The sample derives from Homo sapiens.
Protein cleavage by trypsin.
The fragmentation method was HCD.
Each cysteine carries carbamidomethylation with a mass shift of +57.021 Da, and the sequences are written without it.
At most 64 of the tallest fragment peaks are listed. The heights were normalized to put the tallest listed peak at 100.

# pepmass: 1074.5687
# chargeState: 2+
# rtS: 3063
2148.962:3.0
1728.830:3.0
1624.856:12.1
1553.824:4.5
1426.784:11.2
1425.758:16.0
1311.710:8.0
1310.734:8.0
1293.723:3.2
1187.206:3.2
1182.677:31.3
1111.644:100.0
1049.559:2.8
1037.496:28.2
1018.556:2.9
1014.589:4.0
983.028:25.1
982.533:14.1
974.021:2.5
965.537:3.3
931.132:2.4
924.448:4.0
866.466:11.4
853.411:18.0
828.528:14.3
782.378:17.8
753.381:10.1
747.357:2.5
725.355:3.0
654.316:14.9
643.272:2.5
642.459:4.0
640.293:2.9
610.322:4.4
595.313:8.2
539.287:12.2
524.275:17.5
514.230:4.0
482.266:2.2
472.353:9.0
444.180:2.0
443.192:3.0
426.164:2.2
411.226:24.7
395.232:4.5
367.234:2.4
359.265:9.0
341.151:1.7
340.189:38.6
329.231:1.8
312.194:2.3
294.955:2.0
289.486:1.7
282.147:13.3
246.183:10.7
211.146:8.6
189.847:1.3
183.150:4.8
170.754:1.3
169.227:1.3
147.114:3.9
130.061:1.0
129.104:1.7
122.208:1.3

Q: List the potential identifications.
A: [+42.0106]-AAPLEAQDQAPGEGEGLLIVK, 0.99

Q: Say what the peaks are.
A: 129.104 is y1-H2O+, 147.114 is y1+, 183.150 is internal PL-CO, 211.146 is internal PL, 246.183 is y2+, 282.147 is b3+, 340.189 is internal PLE, 359.265 is y3+, 367.234 is a4+, 395.232 is b4+, 411.226 is internal APLE, 443.192 is internal AQDQ, 472.353 is y4+, 524.275 is b5+, 539.287 is internal PLEAQ, 595.313 is b6+, 642.459 is y6+, 654.316 is internal PLEAQD, 828.528 is y8+, 974.021 is y19-NH3++, 982.533 is y19++, 983.028 is y19++ iso1, 1014.589 is y10+, 1037.496 is b10+, 1111.644 is y11+, 1182.677 is y12+, 1293.723 is y13-NH3+, 1310.734 is y13+, 1425.758 is y14+, 1553.824 is y15+, 1624.856 is y16+